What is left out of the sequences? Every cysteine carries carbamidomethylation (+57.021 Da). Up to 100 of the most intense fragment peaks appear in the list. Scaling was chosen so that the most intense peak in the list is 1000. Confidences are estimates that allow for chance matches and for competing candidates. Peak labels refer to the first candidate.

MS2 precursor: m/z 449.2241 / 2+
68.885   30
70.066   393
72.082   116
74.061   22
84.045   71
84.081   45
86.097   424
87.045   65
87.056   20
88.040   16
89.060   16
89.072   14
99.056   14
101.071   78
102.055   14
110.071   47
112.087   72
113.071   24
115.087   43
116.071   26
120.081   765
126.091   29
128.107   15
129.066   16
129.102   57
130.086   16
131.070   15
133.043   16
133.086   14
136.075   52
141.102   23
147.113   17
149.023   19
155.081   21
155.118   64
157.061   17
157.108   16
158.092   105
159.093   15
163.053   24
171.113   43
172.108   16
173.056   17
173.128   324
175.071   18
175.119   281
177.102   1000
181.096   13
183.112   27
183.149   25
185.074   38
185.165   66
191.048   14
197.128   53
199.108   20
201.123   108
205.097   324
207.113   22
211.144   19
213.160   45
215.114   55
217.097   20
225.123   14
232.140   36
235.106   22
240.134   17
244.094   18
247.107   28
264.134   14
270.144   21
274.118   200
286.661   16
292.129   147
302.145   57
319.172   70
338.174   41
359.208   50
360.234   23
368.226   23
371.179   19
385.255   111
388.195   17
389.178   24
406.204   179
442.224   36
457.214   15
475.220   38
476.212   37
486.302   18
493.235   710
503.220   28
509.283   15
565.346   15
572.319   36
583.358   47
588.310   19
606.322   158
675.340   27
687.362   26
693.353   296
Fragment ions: y1 +R = 175.12, y2 +G = 232.14, y3 +S = 319.17, y4 +S = 406.20, y5 +S = 493.24, y6 +L = 606.32, y7 +S = 693.35, b2 +GF = 205.10, b3 +S = 292.13, y1-H2O = 157.11, y1-NH3 = 158.09, y2-NH3 = 215.11, y3-NH3 = 302.15, y4-H2O = 388.20, y4-NH3 = 389.18, y5-H2O = 475.22, y5-NH3 = 476.21, y6-H2O = 588.31, y7-H2O = 675.34, y7-H2O²⁺ = 338.17, b3-H2O = 274.12, a2 = 177.10, a3 = 264.13, int(SS-H2O) = 157.06, int(SL-CO) = 173.13, int(SS) = 175.07, int(SL-H2O) = 183.11, int(SL) = 201.12, int(FS-CO) = 207.11, int(FS-H2O) = 217.10, int(FS) = 235.11, immonium L/I = 86.10, immonium R-NH3 = 112.09, immonium F = 120.08
Leading candidate: GFSLSSSGR, 0.99
Modifications: none; Theoretical neutral mass: 896.4352 Da; Error: -1.7 ppm; Cleavages seen: 7 of 8; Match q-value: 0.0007; Specificity: one end was not made by the enzyme; Stretches of unproven order: G1-F2

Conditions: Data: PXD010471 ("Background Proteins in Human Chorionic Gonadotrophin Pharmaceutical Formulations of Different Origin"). Sampled organism(s): Homo sapiens. The protease here was trypsin. Instrument used: Q Exactive. Fragmentation used: HCD.